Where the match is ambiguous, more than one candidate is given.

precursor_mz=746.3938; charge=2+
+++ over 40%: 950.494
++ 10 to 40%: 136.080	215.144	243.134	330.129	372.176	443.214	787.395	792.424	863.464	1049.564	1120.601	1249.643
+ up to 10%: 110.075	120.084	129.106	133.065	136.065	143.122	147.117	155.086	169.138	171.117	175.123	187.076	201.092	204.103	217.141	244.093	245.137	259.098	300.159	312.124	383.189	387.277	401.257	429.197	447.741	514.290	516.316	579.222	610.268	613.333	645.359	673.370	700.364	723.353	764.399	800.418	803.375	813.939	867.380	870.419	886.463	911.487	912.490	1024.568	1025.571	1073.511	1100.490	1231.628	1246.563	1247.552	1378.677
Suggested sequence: IEEAVSAFEELVR
Assignment confidence: 99%
PTMs: none; Theoretical neutral mass: 1490.7617 Da; Precursor error: +7.6 ppm; Explained intensity: 55%; Bonds covered: 9 of 12; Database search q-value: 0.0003; Stretches of unproven order: E10-R13
Peak identities: b2 (243.134) | internal EEA (330.129) | b3 (372.176) | internal EEAV (429.197) | b4 (443.214) | y4 (516.316) | y5 (645.359) | y6 (792.424) | y7 (863.464) | y8 (950.494) | y9 (1049.564) | y10 (1120.601) | y11-H2O (1231.628) | y11 (1249.643) | y12 (1378.677)

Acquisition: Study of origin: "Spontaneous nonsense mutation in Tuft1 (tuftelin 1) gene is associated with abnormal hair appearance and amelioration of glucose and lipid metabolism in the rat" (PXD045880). Taxonomy: Rattus norvegicus. Recorded for this sample: strain: BXH6 recombinant inbred; material: liver; genotype: wild type. Proteins were proteolysed with trypsin. MS instrument: Orbitrap Exploris 480 | fragmentation: HCD.